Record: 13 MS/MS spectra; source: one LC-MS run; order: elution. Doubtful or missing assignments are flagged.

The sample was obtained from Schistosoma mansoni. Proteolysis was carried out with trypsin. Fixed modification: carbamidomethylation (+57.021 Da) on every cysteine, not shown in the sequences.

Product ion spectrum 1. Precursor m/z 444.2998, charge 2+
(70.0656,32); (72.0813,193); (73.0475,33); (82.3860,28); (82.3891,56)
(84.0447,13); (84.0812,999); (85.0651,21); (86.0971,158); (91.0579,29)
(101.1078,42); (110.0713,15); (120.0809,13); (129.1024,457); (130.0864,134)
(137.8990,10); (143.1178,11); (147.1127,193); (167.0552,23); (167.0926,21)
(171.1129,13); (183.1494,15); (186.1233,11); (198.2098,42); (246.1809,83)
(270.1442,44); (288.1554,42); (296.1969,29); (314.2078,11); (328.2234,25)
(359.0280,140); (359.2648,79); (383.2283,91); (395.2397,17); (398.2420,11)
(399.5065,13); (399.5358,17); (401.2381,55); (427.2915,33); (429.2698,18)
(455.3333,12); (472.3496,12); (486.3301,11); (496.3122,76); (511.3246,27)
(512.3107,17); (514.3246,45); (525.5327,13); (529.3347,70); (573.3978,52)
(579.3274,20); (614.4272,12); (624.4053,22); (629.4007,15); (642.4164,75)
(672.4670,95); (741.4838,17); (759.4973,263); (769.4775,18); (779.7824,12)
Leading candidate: KSVTILVK, probability 99%
Assignments: 147.1127 -> y1, 246.1809 -> y2, 359.2648 -> y3, 472.3496 -> y4, 573.3978 -> y5, 672.4670 -> y6, 759.4973 -> y7, 529.3347 -> b5, 642.4164 -> b6, 741.4838 -> b7, 129.1024 -> y1-H2O, 130.0864 -> y1-NH3, 328.2234 -> y6-NH3²⁺, 398.2420 -> b4-H2O, 511.3246 -> b5-H2O, 512.3107 -> b5-NH3, 624.4053 -> b6-H2O, 101.1078 -> a1, 614.4272 -> a6, 270.1442 -> internal SVT-H2O, 288.1554 -> internal SVT, 296.1969 -> internal VTI-H2O, 314.2078 -> internal VTI, 401.2381 -> internal SVTI, 427.2915 -> internal VTIL, 72.0813 -> imm(V), 84.0812 -> imm(K-NH3), 86.0971 -> imm(L/I)

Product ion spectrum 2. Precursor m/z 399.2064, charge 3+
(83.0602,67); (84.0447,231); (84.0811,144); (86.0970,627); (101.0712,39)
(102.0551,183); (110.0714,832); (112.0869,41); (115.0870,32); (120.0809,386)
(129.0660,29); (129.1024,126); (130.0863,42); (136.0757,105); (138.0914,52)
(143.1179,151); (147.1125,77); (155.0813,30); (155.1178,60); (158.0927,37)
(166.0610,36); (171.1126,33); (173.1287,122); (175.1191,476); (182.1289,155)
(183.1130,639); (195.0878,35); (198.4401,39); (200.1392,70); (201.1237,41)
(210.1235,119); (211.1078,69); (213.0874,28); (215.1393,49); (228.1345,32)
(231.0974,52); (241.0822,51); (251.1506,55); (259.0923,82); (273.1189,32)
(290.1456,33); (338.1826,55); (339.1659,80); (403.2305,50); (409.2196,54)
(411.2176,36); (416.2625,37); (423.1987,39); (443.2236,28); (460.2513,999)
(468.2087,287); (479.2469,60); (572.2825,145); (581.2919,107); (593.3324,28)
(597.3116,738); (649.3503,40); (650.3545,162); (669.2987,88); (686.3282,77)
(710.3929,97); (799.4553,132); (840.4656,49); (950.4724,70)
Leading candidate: QVEEIHGLDR, probability 99%
Assignments: 175.1191 -> y1, 290.1456 -> y2, 403.2305 -> y3, 460.2513 -> y4, 597.3116 -> y5, 710.3929 -> y6, 228.1345 -> b2, 158.0927 -> y1-NH3, 273.1189 -> y2-NH3, 443.2236 -> y4-NH3, 411.2176 -> y7-H2O²⁺, 950.4724 -> y8-H2O, 210.1235 -> b2-H2O, 211.1078 -> b2-NH3, 339.1659 -> b3-H2O, 468.2087 -> b4-H2O, 581.2919 -> b5-H2O, 101.0712 -> a1, 200.1392 -> a2, 143.1179 -> internal GL-CO, 171.1126 -> internal GL, 195.0878 -> internal HG, 231.0974 -> internal EE-CO, 241.0822 -> internal EE-H2O, 251.1506 -> internal IH, 259.0923 -> internal EE, 423.1987 -> internal HGLD, 84.0447 -> imm(E-H2O), 86.0970 -> imm(L/I), 102.0551 -> imm(E), 110.0714 -> imm(H), 112.0869 -> imm(R-NH3)

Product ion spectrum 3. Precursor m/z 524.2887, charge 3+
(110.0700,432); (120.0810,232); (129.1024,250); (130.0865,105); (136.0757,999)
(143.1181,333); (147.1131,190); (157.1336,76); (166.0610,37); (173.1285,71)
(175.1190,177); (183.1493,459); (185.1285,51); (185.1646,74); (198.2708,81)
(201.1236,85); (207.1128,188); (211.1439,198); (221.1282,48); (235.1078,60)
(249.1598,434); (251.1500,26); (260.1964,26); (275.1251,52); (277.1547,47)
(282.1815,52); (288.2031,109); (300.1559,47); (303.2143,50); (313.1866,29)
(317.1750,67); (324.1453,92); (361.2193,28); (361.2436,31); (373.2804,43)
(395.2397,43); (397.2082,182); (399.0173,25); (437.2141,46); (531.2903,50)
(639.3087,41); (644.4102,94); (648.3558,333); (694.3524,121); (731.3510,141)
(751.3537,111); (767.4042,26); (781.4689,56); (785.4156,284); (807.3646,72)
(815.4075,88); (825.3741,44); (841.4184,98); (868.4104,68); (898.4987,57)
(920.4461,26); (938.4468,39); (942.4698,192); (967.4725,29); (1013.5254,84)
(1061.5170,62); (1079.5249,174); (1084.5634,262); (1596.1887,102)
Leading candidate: LYPIADIHGTETLK, probability 99%
Assignments: 147.1131 -> y1, 260.1964 -> y2, 361.2436 -> y3, 648.3558 -> y6, 785.4156 -> y7, 898.4987 -> y8, 1013.5254 -> y9, 1084.5634 -> y10, 277.1547 -> b2, 129.1024 -> y1-H2O, 130.0865 -> y1-NH3, 767.4042 -> y7-H2O, 249.1598 -> a2, 157.1336 -> internal IA-CO, 183.1493 -> internal PI-CO, 185.1285 -> internal IA, 211.1439 -> internal PI, 251.1500 -> internal IH, 282.1815 -> internal PIA, 300.1559 -> internal IAD, 397.2082 -> internal PIAD, 437.2141 -> internal ADIH, 110.0700 -> imm(H), 136.0757 -> imm(Y)

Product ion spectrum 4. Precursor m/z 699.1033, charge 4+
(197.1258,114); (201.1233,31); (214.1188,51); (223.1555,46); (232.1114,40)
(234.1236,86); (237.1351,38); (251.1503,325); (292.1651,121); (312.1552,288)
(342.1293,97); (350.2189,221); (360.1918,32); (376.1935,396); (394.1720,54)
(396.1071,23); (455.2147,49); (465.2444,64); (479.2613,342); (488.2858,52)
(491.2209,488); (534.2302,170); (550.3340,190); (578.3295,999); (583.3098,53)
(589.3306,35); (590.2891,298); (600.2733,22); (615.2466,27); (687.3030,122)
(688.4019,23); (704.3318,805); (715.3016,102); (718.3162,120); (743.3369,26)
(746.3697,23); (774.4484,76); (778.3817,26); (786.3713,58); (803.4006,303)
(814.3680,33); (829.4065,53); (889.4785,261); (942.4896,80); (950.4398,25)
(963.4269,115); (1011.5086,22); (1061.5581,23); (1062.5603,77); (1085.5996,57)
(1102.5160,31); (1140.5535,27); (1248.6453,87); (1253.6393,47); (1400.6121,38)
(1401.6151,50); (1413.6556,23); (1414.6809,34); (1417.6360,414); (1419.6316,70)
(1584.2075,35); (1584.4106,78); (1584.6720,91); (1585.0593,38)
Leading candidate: LHVEVPVDPVYKPEDLCVNVDSNR, probability 99%
Assignments: 376.1935 -> y3, 491.2209 -> y4, 590.2891 -> y5, 704.3318 -> y6, 803.4006 -> y7, 963.4269 -> y8, 1417.6360 -> y12, 251.1503 -> b2, 350.2189 -> b3, 479.2613 -> b4, 578.3295 -> b5, 774.4484 -> b7, 889.4785 -> b8, 1085.5996 -> b10, 687.3030 -> y6-NH3, 786.3713 -> y7-NH3, 1400.6121 -> y12-NH3, 223.1555 -> a2, 550.3340 -> a5, 214.1188 -> internal VN, 237.1351 -> internal HV, 292.1651 -> internal YK, 312.1552 -> internal PVD, 342.1293 -> internal PED, 360.1918 -> internal PVY, 455.2147 -> internal PEDL, 465.2444 -> internal HVEV, 488.2858 -> internal PVYK, 615.2466 -> internal PEDLC, 1401.6151 -> y12-NH3 iso1

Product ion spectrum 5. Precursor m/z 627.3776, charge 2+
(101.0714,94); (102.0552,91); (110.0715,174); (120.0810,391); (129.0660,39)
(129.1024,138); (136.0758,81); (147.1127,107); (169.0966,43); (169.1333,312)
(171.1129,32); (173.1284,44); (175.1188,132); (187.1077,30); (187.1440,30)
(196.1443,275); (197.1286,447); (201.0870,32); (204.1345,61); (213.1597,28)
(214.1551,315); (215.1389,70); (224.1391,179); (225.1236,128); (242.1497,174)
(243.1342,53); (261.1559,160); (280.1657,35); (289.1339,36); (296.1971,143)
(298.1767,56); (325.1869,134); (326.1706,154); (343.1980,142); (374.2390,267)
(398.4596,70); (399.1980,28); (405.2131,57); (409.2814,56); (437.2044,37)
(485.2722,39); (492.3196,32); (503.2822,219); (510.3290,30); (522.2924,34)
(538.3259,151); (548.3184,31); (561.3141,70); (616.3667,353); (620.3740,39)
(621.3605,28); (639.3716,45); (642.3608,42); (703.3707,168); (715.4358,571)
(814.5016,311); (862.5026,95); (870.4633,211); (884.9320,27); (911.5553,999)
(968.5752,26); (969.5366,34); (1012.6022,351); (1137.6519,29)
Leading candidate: QLTPVVLELGGK, probability 99%
Assignments: 147.1127 -> y1, 204.1345 -> y2, 261.1559 -> y3, 374.2390 -> y4, 503.2822 -> y5, 616.3667 -> y6, 715.4358 -> y7, 814.5016 -> y8, 911.5553 -> y9, 1012.6022 -> y10, 242.1497 -> b2, 343.1980 -> b3, 129.1024 -> y1-H2O, 187.1077 -> y2-NH3, 485.2722 -> y5-H2O, 224.1391 -> b2-H2O, 225.1236 -> b2-NH3, 325.1869 -> b3-H2O, 326.1706 -> b3-NH3, 522.2924 -> b5-NH3, 620.3740 -> b6-H2O, 621.3605 -> b6-NH3, 862.5026 -> b8-H2O, 101.0714 -> a1, 214.1551 -> a2, 169.1333 -> internal PV-CO, 171.1129 -> internal LG, 187.1440 -> internal LT-CO, 197.1286 -> internal PV, 213.1597 -> internal VL, 215.1389 -> internal LT, 243.1342 -> internal LE, 280.1657 -> internal TPV-H2O, 296.1971 -> internal PVV, 298.1767 -> internal TPV, 409.2814 -> internal PVVL, 538.3259 -> internal PVVLE, 102.0552 -> imm(E)

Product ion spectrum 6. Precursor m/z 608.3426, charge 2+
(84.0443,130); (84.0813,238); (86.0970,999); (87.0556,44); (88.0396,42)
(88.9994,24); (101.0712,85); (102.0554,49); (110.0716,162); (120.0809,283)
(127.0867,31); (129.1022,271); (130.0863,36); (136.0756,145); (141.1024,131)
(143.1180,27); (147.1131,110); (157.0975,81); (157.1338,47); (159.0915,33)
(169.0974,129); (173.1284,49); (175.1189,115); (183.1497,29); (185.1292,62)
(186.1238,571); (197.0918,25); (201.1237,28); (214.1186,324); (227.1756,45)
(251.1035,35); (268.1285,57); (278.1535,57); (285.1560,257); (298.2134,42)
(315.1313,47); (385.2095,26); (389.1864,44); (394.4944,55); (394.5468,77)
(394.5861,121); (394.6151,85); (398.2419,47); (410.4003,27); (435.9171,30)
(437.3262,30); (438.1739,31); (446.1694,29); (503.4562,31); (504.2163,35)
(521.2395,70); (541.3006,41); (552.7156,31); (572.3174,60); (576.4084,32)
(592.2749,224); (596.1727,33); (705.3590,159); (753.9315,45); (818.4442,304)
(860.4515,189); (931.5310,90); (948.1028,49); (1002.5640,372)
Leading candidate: NVALLIANEMK, probability 99%
Assignments: 147.1131 -> y1, 278.1535 -> y2, 521.2395 -> y4, 592.2749 -> y5, 705.3590 -> y6, 818.4442 -> y7, 931.5310 -> y8, 1002.5640 -> y9, 214.1186 -> b2, 285.1560 -> b3, 398.2419 -> b4, 129.1022 -> y1-H2O, 130.0863 -> y1-NH3, 389.1864 -> y3-H2O, 504.2163 -> y4-NH3, 197.0918 -> b2-NH3, 268.1285 -> b3-NH3, 87.0556 -> a1, 186.1238 -> a2, 157.1338 -> internal AL-CO, 185.1292 -> internal AL, 227.1756 -> internal LL, 298.2134 -> internal ALL, 315.1313 -> internal ANE, 446.1694 -> internal ANEM, 84.0443 -> imm(E-H2O), 84.0813 -> imm(K-NH3), 86.0970 -> imm(L/I), 102.0554 -> imm(E)

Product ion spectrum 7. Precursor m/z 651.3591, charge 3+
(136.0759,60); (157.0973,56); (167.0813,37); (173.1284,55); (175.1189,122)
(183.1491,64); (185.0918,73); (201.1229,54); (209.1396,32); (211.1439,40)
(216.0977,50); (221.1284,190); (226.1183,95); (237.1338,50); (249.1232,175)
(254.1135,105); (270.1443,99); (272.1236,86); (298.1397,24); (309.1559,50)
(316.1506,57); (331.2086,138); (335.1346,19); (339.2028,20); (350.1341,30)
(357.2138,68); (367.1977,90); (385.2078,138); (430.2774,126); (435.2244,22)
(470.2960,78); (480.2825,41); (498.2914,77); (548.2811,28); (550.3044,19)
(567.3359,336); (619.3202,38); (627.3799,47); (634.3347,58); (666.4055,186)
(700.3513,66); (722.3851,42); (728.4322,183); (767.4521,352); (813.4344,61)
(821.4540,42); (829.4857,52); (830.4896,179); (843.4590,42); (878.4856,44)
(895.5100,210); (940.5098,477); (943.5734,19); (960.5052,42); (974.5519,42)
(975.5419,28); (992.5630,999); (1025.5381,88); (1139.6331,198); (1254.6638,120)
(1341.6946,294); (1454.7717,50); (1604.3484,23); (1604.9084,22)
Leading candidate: IPSSLLSDFPQTVHVGVR, probability 99%
Assignments: 175.1189 -> y1, 331.2086 -> y3, 430.2774 -> y4, 567.3359 -> y5, 666.4055 -> y6, 767.4521 -> y7, 895.5100 -> y8, 992.5630 -> y9, 1139.6331 -> y10, 1254.6638 -> y11, 1341.6946 -> y12, 1454.7717 -> y13, 211.1439 -> b2, 385.2078 -> b4, 498.2914 -> b5, 813.4344 -> b8, 960.5052 -> b9, 550.3044 -> y5-NH3, 878.4856 -> y8-NH3, 974.5519 -> y9-H2O, 975.5419 -> y9-NH3, 619.3202 -> y11-NH3²⁺, 367.1977 -> b4-H2O, 480.2825 -> b5-H2O, 183.1491 -> a2, 357.2138 -> a4, 470.2960 -> a5, 157.0973 -> internal VG, 167.0813 -> internal PS-H2O, 173.1284 -> internal SL-CO, 185.0918 -> internal PS, 201.1229 -> internal SL, 209.1396 -> internal VH-CO, 226.1183 -> internal PQ, 237.1338 -> internal VH, 254.1135 -> internal PSS-H2O, 272.1236 -> internal PSS, 298.1397 -> internal LSD-H2O, 316.1506 -> internal LSD, 350.1341 -> internal SDF

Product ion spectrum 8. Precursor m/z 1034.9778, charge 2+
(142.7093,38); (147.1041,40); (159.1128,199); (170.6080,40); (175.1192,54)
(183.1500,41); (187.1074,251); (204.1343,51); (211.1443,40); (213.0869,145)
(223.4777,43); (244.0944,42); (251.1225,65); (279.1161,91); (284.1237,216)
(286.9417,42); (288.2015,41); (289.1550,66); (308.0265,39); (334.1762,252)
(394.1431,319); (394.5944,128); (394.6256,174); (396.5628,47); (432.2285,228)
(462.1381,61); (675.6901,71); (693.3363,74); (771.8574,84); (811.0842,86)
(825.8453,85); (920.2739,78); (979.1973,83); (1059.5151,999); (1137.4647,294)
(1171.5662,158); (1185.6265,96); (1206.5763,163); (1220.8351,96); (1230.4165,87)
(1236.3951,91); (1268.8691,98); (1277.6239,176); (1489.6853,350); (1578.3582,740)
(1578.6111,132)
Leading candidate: SVFMDPDAFPENLSSPMGK, probability 90%
Assignments: 204.1343 -> y2, 432.2285 -> y4, 1059.5151 -> y10, 1206.5763 -> y11, 1277.6239 -> y12, 1489.6853 -> y14, 187.1074 -> b2, 334.1762 -> b3, 159.1128 -> a2, 284.1237 -> internal PDA, 394.1431 -> internal FMD

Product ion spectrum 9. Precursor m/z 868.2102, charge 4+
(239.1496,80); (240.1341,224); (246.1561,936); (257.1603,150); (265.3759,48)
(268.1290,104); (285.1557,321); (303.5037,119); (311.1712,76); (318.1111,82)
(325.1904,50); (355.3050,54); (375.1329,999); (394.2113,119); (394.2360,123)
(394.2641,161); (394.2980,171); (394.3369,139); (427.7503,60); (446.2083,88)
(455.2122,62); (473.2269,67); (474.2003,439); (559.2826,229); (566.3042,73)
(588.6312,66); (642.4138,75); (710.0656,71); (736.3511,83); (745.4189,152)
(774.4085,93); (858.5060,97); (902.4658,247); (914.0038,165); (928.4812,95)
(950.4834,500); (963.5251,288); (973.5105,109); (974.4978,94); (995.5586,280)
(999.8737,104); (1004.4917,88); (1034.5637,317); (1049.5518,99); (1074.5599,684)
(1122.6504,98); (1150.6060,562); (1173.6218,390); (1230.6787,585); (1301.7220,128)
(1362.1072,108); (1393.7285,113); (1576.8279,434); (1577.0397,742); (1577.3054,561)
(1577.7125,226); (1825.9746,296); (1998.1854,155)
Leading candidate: (ac)-M(ox)QGVAASVTDTLGNLKPWLQKVTAQSKPTDAR, probability 90%
Assignments: 246.1561 -> y2, 559.2826 -> y5, 774.4085 -> y7, 902.4658 -> y8, 973.5105 -> y9, 1074.5599 -> y10, 1173.6218 -> y11, 1301.7220 -> y12, 1825.9746 -> y16, 318.1111 -> b2, 375.1329 -> b3, 474.2003 -> b4, 928.4812 -> b26³⁺, 446.2083 -> a4, 285.1557 -> internal QGV

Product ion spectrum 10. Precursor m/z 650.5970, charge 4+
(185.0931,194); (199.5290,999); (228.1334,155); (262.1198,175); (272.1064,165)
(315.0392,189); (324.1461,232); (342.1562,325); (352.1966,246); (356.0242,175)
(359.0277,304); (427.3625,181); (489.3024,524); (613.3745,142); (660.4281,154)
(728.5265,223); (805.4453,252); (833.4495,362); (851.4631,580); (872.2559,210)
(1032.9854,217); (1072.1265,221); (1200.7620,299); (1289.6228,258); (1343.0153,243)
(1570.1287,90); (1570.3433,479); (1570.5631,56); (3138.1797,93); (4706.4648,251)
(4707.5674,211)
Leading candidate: TLHIIDTGIGMTEAELTSNLGTIAK, probability 60%
Assignments: 489.3024 -> y5, 833.4495 -> y24³⁺, 352.1966 -> b3, 851.4631 -> b8, 228.1334 -> internal GIG

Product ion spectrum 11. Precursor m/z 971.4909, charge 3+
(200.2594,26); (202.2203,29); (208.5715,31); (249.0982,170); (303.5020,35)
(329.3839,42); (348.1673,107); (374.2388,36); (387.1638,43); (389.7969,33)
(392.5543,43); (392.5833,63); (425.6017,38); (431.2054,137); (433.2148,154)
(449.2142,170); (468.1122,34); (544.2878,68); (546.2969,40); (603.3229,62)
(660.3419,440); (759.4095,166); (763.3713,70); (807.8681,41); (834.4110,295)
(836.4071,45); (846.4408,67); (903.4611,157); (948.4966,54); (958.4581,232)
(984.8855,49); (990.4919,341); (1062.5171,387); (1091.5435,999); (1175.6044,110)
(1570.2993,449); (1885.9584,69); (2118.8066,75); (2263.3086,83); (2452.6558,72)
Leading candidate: (pyro)-QHVTLSNALDLFTGNNITSGSVGGIGSNR, probability 99%
Assignments: 433.2148 -> y4, 546.2969 -> y5, 603.3229 -> y6, 660.3419 -> y7, 759.4095 -> y8, 846.4408 -> y9, 903.4611 -> y10, 990.4919 -> y11, 1091.5435 -> y12, 249.0982 -> b2, 348.1673 -> b3, 449.2142 -> b4, 763.3713 -> b7, 834.4110 -> b8, 1062.5171 -> b10, 1175.6044 -> b11, 431.2054 -> b4-H2O, 544.2878 -> b5-H2O, 387.1638 -> internal TGNN

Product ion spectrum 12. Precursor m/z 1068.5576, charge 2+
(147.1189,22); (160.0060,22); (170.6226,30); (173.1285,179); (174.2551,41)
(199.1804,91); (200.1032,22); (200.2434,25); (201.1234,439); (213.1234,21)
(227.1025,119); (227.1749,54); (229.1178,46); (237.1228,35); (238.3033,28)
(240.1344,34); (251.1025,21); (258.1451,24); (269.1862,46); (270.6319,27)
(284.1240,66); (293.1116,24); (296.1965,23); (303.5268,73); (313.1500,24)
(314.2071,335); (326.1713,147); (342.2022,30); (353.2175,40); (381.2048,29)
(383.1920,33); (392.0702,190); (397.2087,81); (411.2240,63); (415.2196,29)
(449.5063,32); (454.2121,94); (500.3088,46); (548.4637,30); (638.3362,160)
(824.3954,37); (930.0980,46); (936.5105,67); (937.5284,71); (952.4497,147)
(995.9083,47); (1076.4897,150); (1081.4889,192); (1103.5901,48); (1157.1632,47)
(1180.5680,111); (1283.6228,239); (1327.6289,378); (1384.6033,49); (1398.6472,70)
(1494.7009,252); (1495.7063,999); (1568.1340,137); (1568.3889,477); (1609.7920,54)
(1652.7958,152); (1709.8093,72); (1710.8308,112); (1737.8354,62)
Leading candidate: SILLGPEVFVEQADALCFK, probability 99%
Assignments: 454.2121 -> y3, 638.3362 -> y5, 824.3954 -> y7, 952.4497 -> y8, 1081.4889 -> y9, 1180.5680 -> y10, 1327.6289 -> y11, 1652.7958 -> y14, 1709.8093 -> y15, 201.1234 -> b2, 314.2071 -> b3, 296.1965 -> b3-H2O, 173.1285 -> a2, 284.1240 -> internal GPE, 326.1713 -> internal PEV, 383.1920 -> internal GPEV, 397.2087 -> internal LGPE

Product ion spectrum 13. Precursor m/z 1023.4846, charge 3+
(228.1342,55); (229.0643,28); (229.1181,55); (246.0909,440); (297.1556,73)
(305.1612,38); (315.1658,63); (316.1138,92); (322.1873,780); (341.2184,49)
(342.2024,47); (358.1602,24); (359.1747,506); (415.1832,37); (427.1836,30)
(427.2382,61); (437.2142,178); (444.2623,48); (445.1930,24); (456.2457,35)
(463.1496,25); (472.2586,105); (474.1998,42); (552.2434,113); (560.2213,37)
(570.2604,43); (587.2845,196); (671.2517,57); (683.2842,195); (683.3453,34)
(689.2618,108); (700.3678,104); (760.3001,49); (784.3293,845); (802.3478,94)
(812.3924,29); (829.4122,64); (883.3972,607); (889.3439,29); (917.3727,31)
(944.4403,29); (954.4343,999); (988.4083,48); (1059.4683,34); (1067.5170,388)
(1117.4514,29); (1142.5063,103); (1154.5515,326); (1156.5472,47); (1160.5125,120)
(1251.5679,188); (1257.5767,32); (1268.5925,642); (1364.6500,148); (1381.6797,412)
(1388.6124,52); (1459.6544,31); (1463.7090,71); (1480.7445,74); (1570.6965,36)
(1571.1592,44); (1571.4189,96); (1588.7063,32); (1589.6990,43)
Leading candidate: MNLIDLEDDTIDAEVLNSLAVTMDDFR, probability 99%
Assignments: 322.1873 -> y2, 437.2142 -> y3, 552.2434 -> y4, 683.2842 -> y5, 784.3293 -> y6, 883.3972 -> y7, 954.4343 -> y8, 1067.5170 -> y9, 1154.5515 -> y10, 1268.5925 -> y11, 1381.6797 -> y12, 1480.7445 -> y13, 246.0909 -> b2, 359.1747 -> b3, 472.2586 -> b4, 587.2845 -> b5, 700.3678 -> b6, 829.4122 -> b7, 944.4403 -> b8, 1059.4683 -> b9, 1160.5125 -> b10, 1388.6124 -> b12, 1459.6544 -> b13, 1588.7063 -> b14, 305.1612 -> y2-NH3, 1251.5679 -> y11-NH3, 1364.6500 -> y12-NH3, 1463.7090 -> y13-NH3, 229.0643 -> b2-NH3, 570.2604 -> b5-NH3, 683.3453 -> b6-NH3, 812.3924 -> b7-NH3, 1142.5063 -> b10-H2O, 1570.6965 -> b14-H2O, 444.2623 -> a4, 228.1342 -> internal NL, 229.1181 -> internal ID, 297.1556 -> internal LNS-H2O, 315.1658 -> internal LNS, 316.1138 -> internal DAE, 341.2184 -> internal NLI, 342.2024 -> internal LID, 358.1602 -> internal DLE, 415.1832 -> internal DAEV, 445.1930 -> internal DDTI, 456.2457 -> internal NLID, 463.1496 -> internal TMDD, 1589.6990 -> b14 iso1